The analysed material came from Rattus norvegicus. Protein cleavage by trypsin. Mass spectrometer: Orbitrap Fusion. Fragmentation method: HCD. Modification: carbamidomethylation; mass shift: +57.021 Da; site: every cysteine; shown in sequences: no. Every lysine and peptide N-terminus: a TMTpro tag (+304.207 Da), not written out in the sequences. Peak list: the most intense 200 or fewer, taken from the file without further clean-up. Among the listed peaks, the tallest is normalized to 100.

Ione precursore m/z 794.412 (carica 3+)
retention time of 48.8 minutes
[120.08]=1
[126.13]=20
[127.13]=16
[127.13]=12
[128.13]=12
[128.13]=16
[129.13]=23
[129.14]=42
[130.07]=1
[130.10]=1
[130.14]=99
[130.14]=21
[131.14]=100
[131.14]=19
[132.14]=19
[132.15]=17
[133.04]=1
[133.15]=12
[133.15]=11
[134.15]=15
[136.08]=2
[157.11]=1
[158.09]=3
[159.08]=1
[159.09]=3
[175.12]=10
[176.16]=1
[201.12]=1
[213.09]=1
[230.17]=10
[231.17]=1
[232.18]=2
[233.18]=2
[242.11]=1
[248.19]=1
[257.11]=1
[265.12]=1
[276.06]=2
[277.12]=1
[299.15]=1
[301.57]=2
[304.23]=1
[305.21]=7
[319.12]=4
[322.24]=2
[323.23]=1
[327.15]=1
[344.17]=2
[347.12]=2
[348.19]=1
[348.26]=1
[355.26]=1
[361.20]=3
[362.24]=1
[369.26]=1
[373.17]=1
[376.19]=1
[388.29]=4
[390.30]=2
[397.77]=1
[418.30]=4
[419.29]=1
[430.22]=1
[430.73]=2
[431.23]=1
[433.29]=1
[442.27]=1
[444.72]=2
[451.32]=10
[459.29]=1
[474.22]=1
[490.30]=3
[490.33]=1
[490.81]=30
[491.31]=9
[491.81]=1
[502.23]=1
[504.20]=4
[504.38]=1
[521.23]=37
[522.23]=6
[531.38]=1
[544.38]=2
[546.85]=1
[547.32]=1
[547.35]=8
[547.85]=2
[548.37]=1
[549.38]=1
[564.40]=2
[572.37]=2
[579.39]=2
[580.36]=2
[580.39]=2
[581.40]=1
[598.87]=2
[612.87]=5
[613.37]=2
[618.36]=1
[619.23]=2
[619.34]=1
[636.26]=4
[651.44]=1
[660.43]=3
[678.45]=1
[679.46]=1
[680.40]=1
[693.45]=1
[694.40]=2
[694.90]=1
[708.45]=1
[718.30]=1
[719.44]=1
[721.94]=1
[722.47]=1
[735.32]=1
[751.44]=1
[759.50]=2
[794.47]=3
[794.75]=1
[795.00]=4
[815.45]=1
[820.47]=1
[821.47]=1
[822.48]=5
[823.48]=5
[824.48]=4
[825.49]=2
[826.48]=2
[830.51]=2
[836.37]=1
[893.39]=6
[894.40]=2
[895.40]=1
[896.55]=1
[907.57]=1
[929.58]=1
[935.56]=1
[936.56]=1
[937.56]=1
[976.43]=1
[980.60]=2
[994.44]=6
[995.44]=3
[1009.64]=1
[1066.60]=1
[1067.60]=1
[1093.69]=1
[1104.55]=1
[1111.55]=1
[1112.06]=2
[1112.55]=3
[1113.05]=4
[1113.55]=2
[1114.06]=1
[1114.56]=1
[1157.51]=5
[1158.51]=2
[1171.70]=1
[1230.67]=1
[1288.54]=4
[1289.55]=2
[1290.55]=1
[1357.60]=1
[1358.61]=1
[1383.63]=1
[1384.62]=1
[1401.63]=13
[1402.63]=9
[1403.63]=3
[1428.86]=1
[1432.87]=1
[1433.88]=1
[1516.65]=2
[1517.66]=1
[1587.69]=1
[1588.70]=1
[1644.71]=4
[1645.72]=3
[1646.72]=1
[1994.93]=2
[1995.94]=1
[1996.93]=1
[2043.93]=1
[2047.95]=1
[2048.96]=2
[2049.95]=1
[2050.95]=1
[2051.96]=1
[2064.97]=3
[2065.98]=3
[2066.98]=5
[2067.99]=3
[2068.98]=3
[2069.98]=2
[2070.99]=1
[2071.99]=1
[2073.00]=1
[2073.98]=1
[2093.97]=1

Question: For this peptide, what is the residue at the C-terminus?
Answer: R = arginine.

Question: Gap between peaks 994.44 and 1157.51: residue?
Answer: The difference is 163.07, which corresponds to tyrosine (Y), residue mass 163.06.

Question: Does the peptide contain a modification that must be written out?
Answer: Nope.

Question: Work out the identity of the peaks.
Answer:
175.12: y1 +R
361.20: y2 +W
521.23: y3 +C
636.26: y4 +D
735.32: y5 +V
836.37: y6 +T
893.39: y7 +G
994.44: y8 +T
1157.51: y9 +Y
1288.54: y10 +M
1401.63: y11 +I
1516.65: y12 +D
1587.69: y13 +A
1644.71: y14 +G
369.26: b1(2+) +K
397.77: b2(2+) +G
433.29: b3(2+) +A
980.60: b4 +D
490.81: b4(2+)
1093.69: b5 +I
547.35: b5(2+)
612.87: b6(2+) +M
694.40: b7(2+) +Y
157.11: y1-H2O
158.09: y1-NH3
344.17: y2-NH3
504.20: y3-NH3
619.23: y4-NH3
718.30: y5-NH3
976.43: y8-H2O
1383.63: y11-H2O
1384.62: y11-NH3
159.08: TG internal
201.12: TV internal
265.12: YT internal
276.06: DC internal
319.12: CW-CO internal
347.12: CW internal
373.17: GTVD internal
133.04: C(cam) immonium
136.08: Y immonium
159.09: W immonium
305.21: tag ion
126.13: reporter
127.13: reporter
127.13: reporter
128.13: reporter
128.13: reporter
129.13: reporter
129.14: reporter
130.14: reporter
130.14: reporter
131.14: reporter
131.14: reporter
132.14: reporter
132.15: reporter
133.15: reporter
133.15: reporter
134.15: reporter
491.31: b4(2+) iso1
491.81: b4(2+) iso2
522.23: y3 iso1
547.85: b5(2+) iso1
613.37: b6(2+) iso1
694.90: b7(2+) iso1
894.40: y7 iso1
895.40: y7 iso2
995.44: y8 iso1
1158.51: y9 iso1
1289.55: y10 iso1
1290.55: y10 iso2
1402.63: y11 iso1
1403.63: y11 iso2
1517.66: y12 iso1
1588.70: y13 iso1
1645.72: y14 iso1
1646.72: y14 iso2

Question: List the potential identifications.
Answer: KGADIMYTGTVDCWR
P(correct): 0.99
Also possible: none

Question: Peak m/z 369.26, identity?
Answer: The ion at m/z 369.26 is b1(2+), corresponding to the first residue (K), charge 2+.

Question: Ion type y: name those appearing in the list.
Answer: y1, y2, y3, y4, y5, y6, y7, y8, y9, y10, y11, y12, y13 and y14.